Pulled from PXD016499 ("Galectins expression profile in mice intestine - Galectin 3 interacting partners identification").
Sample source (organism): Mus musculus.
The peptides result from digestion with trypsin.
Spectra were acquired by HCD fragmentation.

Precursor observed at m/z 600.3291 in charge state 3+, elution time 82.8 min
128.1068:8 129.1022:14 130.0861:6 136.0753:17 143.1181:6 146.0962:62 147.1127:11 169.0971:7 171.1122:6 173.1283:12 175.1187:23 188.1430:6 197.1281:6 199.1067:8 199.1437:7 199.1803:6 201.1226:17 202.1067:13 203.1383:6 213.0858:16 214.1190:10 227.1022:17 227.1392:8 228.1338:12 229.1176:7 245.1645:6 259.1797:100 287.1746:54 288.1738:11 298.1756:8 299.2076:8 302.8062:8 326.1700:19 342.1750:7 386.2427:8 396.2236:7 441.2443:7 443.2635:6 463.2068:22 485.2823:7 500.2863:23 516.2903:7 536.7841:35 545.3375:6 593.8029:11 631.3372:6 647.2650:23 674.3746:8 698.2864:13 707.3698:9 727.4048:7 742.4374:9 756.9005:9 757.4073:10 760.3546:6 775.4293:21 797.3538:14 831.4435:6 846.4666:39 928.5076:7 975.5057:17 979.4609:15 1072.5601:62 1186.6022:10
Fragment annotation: 143.1181 int GL-CO, 171.1122 int GL, 175.1187 y1+, 199.1067 int PE-CO, 214.1190 int VGG, 227.1022 int PE, 228.1338 int LN, 259.1797 a2+, 287.1746 b2+, 342.1750 int GGLN, 386.2427 b3+, 443.2635 b4+, 500.2863 b5+, 536.7841 y9++, 545.3375 y4+, 593.8029 y10++, 674.3746 y5+, 707.3698 y13++, 727.4048 b7+, 756.9005 y14++, 757.4073 y14++ isotope, 775.4293 y6+, 846.4666 y7+, 975.5057 y8+, 1072.5601 y9+, 1186.6022 y10+
Candidates, best first:
1. (+26)-IFVGGLNPEATEEKIR, 85%
Mods: an acetaldehyde adduct on the N-terminus
Mass error: +1.7 ppm
Intensity explained: 55%
Cleavages seen: 12 of 15
Protein match: Heterogeneous nuclear ribonucleoprotein A/B (Hnrnpab, Q99020)
Location: 161-176